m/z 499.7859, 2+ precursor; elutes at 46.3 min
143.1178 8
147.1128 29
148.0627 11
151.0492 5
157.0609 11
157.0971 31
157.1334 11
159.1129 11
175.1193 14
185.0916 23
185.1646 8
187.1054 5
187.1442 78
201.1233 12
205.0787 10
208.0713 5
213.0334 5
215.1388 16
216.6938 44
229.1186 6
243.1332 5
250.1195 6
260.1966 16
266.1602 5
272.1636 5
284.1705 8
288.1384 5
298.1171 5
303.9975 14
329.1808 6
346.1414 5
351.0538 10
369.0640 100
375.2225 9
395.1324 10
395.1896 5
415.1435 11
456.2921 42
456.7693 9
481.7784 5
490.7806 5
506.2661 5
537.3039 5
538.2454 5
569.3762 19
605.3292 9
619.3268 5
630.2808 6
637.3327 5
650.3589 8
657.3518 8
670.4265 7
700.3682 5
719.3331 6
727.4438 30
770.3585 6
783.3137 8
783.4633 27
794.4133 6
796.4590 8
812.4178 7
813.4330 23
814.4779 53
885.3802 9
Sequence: SPSGTLPALR (prob. 0.99)
Modified residues: none
Calculated monoisotopic mass: 997.5556 Da
Mass error: +1.6 ppm
Backbone bonds with an ion: 6 of 9
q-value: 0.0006
Protein: Metaxin-1 (MTX1, Q2TBS1)
Protein's organism: Bos taurus
Order not shown by the fragments: S1-P2, P7-L9
Interpreted peaks:
y1 175.1193
y4 456.2921
y5 569.3762
y6 670.4265
y7 727.4438
y8 814.4779
b2 185.0916
y8-H2O 796.4590
a2 157.0971
precursor-H2O^2 490.7806

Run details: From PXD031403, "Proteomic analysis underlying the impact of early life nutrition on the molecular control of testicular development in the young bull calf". Organism: Bos taurus. Conditions of this sample: material: testes parenchyma. Proteins were cut into peptides with trypsin. The peptide ions were fragmented by HCD; the mass spectrometer was Q Exactive.